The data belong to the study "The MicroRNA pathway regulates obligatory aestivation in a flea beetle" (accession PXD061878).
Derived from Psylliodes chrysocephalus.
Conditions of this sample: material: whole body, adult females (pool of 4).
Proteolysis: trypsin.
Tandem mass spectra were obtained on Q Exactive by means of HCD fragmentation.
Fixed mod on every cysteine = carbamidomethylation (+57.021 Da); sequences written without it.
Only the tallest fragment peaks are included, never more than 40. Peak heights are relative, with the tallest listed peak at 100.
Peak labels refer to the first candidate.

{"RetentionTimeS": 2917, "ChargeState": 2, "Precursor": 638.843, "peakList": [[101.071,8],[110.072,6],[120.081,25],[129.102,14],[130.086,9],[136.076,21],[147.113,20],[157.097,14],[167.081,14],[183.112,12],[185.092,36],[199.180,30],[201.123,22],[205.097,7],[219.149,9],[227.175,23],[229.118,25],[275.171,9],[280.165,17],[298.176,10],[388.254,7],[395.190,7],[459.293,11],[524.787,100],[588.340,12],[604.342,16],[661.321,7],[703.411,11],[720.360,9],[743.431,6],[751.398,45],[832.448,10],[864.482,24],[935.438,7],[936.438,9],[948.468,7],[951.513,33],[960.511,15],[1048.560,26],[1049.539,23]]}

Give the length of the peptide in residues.
Residues: 11.

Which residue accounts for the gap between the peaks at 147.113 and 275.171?
It works out to 128.058, which fits glutamine (Q) (residue mass 128.059).

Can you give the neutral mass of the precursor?
1275.671 Da, found by subtracting 1.00728 from the m/z and multiplying the difference by 2.

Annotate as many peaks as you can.
147.113 is y1; 275.171 is y2; 388.254 is y3; 459.293 is y4; 588.340 is y5; 751.398 is y6; 864.482 is y7; 951.513 is y8; 1048.560 is y9; 524.787 is y9 2+; 229.118 is b2; 129.102 is y1-H2O; 130.086 is y1-NH3; 395.190 is b4-H2O; 201.123 is a2; 298.176 is a3; 157.097 is internal PS-CO; 167.081 is internal PS-H2O; 185.092 is internal PS; 661.321 is internal PSIYEA; 101.071 is imm. Q; 136.076 is imm. Y

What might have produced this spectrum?
LDPSIYEALQK - secure

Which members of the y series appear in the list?
y1, y2, y3, y4, y5, y6, y7, y8 and y9.